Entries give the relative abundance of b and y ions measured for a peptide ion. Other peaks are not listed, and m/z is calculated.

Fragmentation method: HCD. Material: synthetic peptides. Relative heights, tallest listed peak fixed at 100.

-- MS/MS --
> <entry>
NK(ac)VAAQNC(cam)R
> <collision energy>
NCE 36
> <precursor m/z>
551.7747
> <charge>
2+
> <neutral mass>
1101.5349
Mass  rel. int.  ion
175.12  7  y1
285.16  77  b2
335.15  4  y2
384.22  17  b3
449.19  6  y3
455.26  2  b4
577.25  11  y4
648.29  28  y5
719.33  100  y6
818.39  86  y7

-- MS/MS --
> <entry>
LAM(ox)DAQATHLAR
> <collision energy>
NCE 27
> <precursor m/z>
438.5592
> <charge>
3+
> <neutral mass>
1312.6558
Mass  rel. int.  ion
175.12  13  y1
185.13  45  b2
246.16  22  y2
248.65  12  y4²⁺
299.18  5  y5²⁺
332.16  6  b3
334.70  12  y6²⁺
359.24  27  y3
398.72  12  y7²⁺
434.24  42  y8²⁺
447.19  3  b4
491.76  74  y9²⁺
496.30  39  y4
518.23  3  b5
565.27  100  y10²⁺
597.35  45  y5
600.79  82  y11²⁺
646.29  2  b6
668.38  67  y6
717.32  2  b7
796.44  42  y7
867.48  18  y8
955.43  3  b9
982.51  27  y9

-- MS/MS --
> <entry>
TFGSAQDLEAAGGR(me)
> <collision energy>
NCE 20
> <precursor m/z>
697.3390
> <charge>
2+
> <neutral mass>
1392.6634
Mass  rel. int.  ion
189.13  3  y1
246.16  7  y2
249.12  46  b2
303.18  39  y3
306.14  14  b3
374.21  28  y4
393.18  21  b4
445.25  44  y5
464.21  22  b5
465.74  6  y9²⁺
501.25  4  y10²⁺
544.77  4  y11²⁺
573.28  100  y12²⁺
574.29  52  y6
592.27  21  b6
646.82  22  y13²⁺
687.38  37  y7
707.30  20  b7
802.41  71  y8
820.38  18  b8
930.46  67  y9
949.43  15  b9
1001.50  36  y10
1020.46  11  b10
1088.53  17  y11
1091.50  14  b11
1145.55  86  y12
1148.52  3  b12

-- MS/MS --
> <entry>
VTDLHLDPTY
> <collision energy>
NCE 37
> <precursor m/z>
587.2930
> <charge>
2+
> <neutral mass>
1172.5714
Mass  rel. int.  ion
182.08  100  y1
201.12  19  b2
283.13  26  y2
316.15  21  b3
373.18  2  y6²⁺
380.18  21  y3
397.71  6  b7²⁺
429.23  7  b4
495.21  5  y4
566.29  55  b5
679.38  27  b6
745.35  4  y6
794.40  99  b7
891.46  4  b8
973.46  3  y8
992.50  3  b9
1074.51  4  y9

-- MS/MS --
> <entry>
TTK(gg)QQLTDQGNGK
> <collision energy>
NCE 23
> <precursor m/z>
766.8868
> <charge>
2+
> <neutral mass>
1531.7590
Mass  rel. int.  ion
204.13  7  y2
375.20  11  y4
445.24  31  b3
503.26  24  y5
573.30  23  b4
618.28  21  y6
665.84  100  y11²⁺
701.36  19  b5
716.36  10  y12²⁺
719.33  43  y7
814.44  22  b6
832.42  28  y8
915.49  10  b7
960.47  34  y9
1030.52  21  b8
1088.53  34  y10
1158.57  12  b9
1329.64  10  b11
1330.67  12  y11